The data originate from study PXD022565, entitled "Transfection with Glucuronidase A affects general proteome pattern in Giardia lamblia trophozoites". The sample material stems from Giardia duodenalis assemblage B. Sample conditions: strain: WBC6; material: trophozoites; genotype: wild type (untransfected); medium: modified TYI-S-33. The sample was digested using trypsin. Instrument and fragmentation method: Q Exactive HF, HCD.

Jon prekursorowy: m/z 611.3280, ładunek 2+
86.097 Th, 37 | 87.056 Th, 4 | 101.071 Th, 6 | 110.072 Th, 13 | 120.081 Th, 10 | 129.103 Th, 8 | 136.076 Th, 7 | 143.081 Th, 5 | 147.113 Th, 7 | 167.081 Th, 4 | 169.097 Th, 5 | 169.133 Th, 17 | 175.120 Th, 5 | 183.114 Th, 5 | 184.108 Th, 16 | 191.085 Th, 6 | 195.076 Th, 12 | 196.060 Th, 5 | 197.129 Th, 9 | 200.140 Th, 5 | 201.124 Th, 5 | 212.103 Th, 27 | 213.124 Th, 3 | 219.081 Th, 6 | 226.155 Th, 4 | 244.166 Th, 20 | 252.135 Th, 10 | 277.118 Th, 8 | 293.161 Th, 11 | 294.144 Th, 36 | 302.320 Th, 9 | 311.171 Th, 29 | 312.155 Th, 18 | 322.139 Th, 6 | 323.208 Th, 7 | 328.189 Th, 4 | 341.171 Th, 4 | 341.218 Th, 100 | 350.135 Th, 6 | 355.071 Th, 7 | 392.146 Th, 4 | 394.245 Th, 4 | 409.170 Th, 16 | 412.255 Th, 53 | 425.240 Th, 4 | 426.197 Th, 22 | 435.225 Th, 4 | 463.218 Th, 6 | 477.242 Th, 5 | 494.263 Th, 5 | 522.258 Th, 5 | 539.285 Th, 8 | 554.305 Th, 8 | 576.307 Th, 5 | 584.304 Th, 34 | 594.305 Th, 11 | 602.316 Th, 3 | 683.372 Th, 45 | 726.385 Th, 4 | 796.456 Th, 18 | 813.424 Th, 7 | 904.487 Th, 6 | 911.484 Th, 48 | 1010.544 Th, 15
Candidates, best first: {"NPVDIVGDAPPK": "99%"}
Calculated monoisotopic mass: 1220.6401 Da
Bond coverage: 10 of 11
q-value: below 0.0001
From protein: Acyl-CoA synthetase (NDP forming) (QR46_0154, A0A132P0I2)
Position in protein: 346-357
Organism: Giardia duodenalis
Peak annotations:
86.097 Th, 37 (immonium L/I) | 87.056 Th, 4 (a1) | 101.071 Th, 6 (?) | 110.072 Th, 13 (?) | 120.081 Th, 10 (?) | 129.103 Th, 8 (y1-18) | 136.076 Th, 7 (?) | 143.081 Th, 5 (?) | 147.113 Th, 7 (y1) | 167.081 Th, 4 (?) | 169.097 Th, 5 (internal-AP) | 169.133 Th, 17 (internal-PV-28) | 175.120 Th, 5 (?) | 183.114 Th, 5 (?) | 184.108 Th, 16 (a2) | 191.085 Th, 6 (?) | 195.076 Th, 12 (b2-17) | 196.060 Th, 5 (?) | 197.129 Th, 9 (internal-PV) | 200.140 Th, 5 (?) | 201.124 Th, 5 (?) | 212.103 Th, 27 (b2) | 213.124 Th, 3 (?) | 219.081 Th, 6 (?) | 226.155 Th, 4 (y2-18) | 244.166 Th, 20 (y2) | 252.135 Th, 10 (?) | 277.118 Th, 8 (?) | 293.161 Th, 11 (b3-18) | 294.144 Th, 36 (b3-17) | 302.320 Th, 9 (?) | 311.171 Th, 29 (b3) | 312.155 Th, 18 (internal-PVD) | 322.139 Th, 6 (?) | 323.208 Th, 7 (y3-18) | 328.189 Th, 4 (internal-VDI) | 341.171 Th, 4 (?) | 341.218 Th, 100 (y3) | 350.135 Th, 6 (?) | 355.071 Th, 7 (?) | 392.146 Th, 4 (?) | 394.245 Th, 4 (y4-18) | 409.170 Th, 16 (b4-17) | 412.255 Th, 53 (y4) | 425.240 Th, 4 (internal-PVDI) | 426.197 Th, 22 (b4) | 435.225 Th, 4 (?) | 463.218 Th, 6 (?) | 477.242 Th, 5 (?) | 494.263 Th, 5 (?) | 522.258 Th, 5 (b5-17) | 539.285 Th, 8 (b5) | 554.305 Th, 8 (y11(2+)) | 576.307 Th, 5 (?) | 584.304 Th, 34 (y6) | 594.305 Th, 11 (?) | 602.316 Th, 3 (parent-18(2+)) | 683.372 Th, 45 (y7) | 726.385 Th, 4 (?) | 796.456 Th, 18 (y8) | 813.424 Th, 7 (?) | 904.487 Th, 6 (?) | 911.484 Th, 48 (y9) | 1010.544 Th, 15 (y10)